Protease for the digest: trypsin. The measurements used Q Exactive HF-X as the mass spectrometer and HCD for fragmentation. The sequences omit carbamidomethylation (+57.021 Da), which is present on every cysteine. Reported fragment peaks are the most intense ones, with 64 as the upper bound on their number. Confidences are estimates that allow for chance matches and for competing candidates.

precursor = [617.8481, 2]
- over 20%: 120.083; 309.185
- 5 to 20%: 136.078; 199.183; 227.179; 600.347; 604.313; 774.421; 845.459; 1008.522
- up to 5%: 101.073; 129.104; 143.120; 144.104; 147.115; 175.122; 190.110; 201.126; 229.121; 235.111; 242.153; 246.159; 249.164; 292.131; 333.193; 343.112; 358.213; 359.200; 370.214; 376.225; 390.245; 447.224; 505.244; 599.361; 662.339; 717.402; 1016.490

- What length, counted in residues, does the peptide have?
  It contains 12 residues.

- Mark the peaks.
  175.12 is y1 +R, 333.19 is y3 +TG, 505.24 is y5 +GD, 604.31 is y6 +V, 717.40 is y7 +I, 359.20 is y7++, 774.42 is y8 +G, 845.46 is y9 +A, 1008.52 is y10 +Y, 227.18 is b2 +LL, 390.25 is b3 +Y, 199.18 is a2, 242.15 is internal AGI, 292.13 is internal YAG, 136.08 is Imm-Y

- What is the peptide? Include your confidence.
  LLYAGIVGDTGR, fairly confident, 90%

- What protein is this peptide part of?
  DHH family phosphoesterase (CKN69_12335, A0A7Z8CWL4, Carnobacterium divergens), residues 151 to 162 (not unique: other genes encoding it, 2).

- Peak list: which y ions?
  y1, y3, y5, y6, y7, y8, y9 and y10.

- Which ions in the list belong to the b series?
  b2 and b3.